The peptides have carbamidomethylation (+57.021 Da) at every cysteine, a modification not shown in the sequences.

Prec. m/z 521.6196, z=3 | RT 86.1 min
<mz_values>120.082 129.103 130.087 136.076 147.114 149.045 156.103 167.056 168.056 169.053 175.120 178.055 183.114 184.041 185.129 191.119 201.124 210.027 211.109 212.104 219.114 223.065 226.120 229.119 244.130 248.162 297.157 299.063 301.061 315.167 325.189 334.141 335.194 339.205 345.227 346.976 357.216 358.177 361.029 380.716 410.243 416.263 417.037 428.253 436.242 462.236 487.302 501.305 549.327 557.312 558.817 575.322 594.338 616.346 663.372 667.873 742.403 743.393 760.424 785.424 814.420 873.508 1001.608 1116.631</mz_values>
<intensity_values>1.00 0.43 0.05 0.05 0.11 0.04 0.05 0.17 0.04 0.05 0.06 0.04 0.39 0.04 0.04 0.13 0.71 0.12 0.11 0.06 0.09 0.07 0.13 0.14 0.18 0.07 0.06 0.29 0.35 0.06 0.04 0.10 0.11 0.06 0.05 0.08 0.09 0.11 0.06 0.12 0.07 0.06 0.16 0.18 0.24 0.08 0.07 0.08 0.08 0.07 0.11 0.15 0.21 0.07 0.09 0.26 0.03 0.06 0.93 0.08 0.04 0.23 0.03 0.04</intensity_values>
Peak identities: 120.08 [imm F] | 760.42 [y7] | 201.12 [a2] | 129.10 [y1-H2O] | 667.87 [y12^2] | 436.24 [y4] | 873.51 [y8] | 594.34 [y11^2] | 428.25 [y8-H2O^2] | 244.13 [internal-DK] | 229.12 [b2] | 191.12 [internal-FA-CO] | 380.72 [y7^2] | 558.82 [y10^2] | 211.11 [b2-H2O] | 335.19 [y3] | 147.11 [y1] | 358.18 [b3-H2O] | 334.14 [internal-FAD] | 219.11 [internal-FA] | 357.22 [internal-DKL] | 663.37 [y6] | 501.31 [y9^2] | 462.24 [internal-FADK] | 549.33 [y5] | 785.42 [b7-H2O] | 248.16 [y2] | 212.10 [internal-PN] | 315.17 [internal-ADK] | 743.39 [y7-NH3] | 130.09 [y1-NH3] | 325.19 [internal-LPN] | 1116.63 [y10] | 1001.61 [y9]
Ranked matches:
1) EVFADKLPNITSTK | very strong
PTMs: none | Elemental formula: C70H115N17O23 | Calculated monoisotopic mass: 1561.8352 Da | Bonds covered: 12 of 13 | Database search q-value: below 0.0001 | Measured neutral mass: 1561.837 Da

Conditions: Protease for the digest: trypsin. Source instrument: Q Exactive.